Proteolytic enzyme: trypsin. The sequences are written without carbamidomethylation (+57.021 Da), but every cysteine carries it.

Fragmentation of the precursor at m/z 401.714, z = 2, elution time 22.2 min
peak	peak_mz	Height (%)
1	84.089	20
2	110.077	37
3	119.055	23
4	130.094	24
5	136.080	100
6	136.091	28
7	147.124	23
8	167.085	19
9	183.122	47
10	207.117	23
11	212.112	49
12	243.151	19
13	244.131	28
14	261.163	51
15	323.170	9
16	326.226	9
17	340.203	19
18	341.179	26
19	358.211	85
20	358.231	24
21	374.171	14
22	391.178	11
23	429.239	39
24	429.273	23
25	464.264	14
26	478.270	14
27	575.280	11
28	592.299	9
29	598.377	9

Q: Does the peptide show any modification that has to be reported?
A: Yes, modified as follows: cyclisation to pyroglutamate on the N-terminus.

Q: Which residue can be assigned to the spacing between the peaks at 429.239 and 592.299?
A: Subtraction gives 163.060, which matches the residue mass of tyrosine (Y) (163.063).

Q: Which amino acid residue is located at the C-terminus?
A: K, that is, lysine.

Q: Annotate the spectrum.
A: 358.211 is y3 +PNK, 429.239 is y4 +A, 592.299 is y5 +Y, 374.171 is b3 +(-17.03)-QVY, 244.131 is y2-NH3, 341.179 is y3-NH3, 575.280 is y5-NH3

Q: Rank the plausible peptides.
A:
* (-17.03)-QVYAPNK: 95%